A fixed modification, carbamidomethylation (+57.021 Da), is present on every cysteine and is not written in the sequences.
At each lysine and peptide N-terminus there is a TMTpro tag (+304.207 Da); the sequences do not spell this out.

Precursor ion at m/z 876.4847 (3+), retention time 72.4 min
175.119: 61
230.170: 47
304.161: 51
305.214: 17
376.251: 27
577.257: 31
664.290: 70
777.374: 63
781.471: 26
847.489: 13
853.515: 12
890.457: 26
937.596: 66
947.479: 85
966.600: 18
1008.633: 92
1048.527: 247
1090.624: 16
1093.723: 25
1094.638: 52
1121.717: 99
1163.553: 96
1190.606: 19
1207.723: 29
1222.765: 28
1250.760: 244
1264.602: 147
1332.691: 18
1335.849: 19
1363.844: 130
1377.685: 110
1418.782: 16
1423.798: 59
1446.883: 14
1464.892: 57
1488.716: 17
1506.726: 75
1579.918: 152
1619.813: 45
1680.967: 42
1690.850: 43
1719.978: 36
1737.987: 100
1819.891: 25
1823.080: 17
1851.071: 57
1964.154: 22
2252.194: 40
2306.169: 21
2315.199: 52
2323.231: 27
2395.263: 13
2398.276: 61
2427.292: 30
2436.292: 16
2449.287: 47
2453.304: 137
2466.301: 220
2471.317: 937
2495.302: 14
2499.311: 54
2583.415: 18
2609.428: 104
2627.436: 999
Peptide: AKEALELTDTGLLSGSEER
Confidence: secure
Modifications: only the fixed ones | Monoisotopic mass: 2626.4311 Da | Mass error: +0.5 ppm | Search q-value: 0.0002 | Precursor neutral mass: 2626.432 Da
Fragment matches: 2627.436 p | 1048.527 y10 | 1250.760 b6 | 1579.918 b9 | 1264.602 y12 | 1363.844 b7 | 1377.685 y13 | 1737.987 b11 | 1121.717 b5 | 1163.553 y11 | 1008.633 b4 | 947.479 y9 | 1506.726 y14 | 664.290 y6 | 937.596 b3 | 777.374 y7 | 175.119 y1 | 1851.071 b12 | 1464.892 b8 | 304.161 y2 | 1619.813 y15 | 1690.850 y16 | 1680.967 b10 | 2252.194 y18 | 1719.978 b11-H2O | 577.257 y5 | 1222.765 a6 | 376.251 b1 | 890.457 y8 | 1819.891 y17 | 1093.723 a5 | 1964.154 b13 | 1335.849 a7 | 305.214 tag ion | 1488.716 y14-H2O | 1823.080 a12 | 2436.292 b18-NH3 | 1446.883 b8-H2O

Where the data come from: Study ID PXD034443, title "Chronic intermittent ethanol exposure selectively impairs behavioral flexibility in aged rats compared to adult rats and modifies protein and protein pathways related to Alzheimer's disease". Sample species: Rattus norvegicus. Young adult (8 weeks) and aged (70 weeks) rats received ethanol or water by gavage every other day ten times, then were tested for spatial memory and behavioral flexibility. Hippocampal proteomes and phosphoproteomes were compared between ethanol- and water-treated rats within each age group using TMTpro multiplexing, with one plex per age group fractionated into many runs. Sample conditions: material: hippocampus; time: young adult (8 weeks old at start); tmt mix: ethanol gavage and water gavage rats; fraction: 22. The enzyme used for digestion was trypsin. Measurements were performed with Q Exactive HF as the instrument.